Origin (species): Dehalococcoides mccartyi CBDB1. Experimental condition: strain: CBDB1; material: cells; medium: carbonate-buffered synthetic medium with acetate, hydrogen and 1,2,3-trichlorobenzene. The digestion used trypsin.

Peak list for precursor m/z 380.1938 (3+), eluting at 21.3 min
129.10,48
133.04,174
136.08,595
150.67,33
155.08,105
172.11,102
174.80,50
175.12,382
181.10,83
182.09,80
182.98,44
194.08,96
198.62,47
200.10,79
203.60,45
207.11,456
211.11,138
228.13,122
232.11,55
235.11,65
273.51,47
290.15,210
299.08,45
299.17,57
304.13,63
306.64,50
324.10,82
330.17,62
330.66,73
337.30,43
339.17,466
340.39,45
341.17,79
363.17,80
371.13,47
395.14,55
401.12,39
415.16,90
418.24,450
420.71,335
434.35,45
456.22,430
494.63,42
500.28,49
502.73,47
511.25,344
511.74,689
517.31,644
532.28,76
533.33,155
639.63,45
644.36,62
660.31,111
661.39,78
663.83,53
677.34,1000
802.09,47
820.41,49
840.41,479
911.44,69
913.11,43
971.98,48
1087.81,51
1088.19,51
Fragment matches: 175.12 -> y1 +R, 290.15 -> y2 +D, 418.24 -> y3 +K, 517.31 -> y4 +V, 677.34 -> y5 +C(+57.02), 339.17 -> y5^2, 840.41 -> y6 +Y, 420.71 -> y6^2, 911.44 -> y7 +A, 456.22 -> y7^2, 228.13 -> b2 +VQ, 299.17 -> b3 +A, 500.28 -> y4-17, 660.31 -> y5-17, 330.17 -> y5-18^2, 330.66 -> y5-17^2, 511.25 -> y8-18^2, 511.74 -> y8-17^2, 211.11 -> b2-17, 172.11 -> internal QA-28, 200.10 -> internal QA, 207.11 -> internal AY-28, 235.11 -> internal AY, 324.10 -> internal YC(+57.02), 363.17 -> internal QAY, 395.14 -> internal AYC(+57.02), 133.04 -> Imm-C(cam), 136.08 -> Imm-Y
Putative peptide: VQAYC(+57.02)VKDR
Estimated probability: 0.99
Other possibilities: none in contention
Mods: carbamidomethylation on C5
Precursor error: -0.4 ppm
Share of listed intensity explained: 79%
Protein's organism: Dehalococcoides mccartyi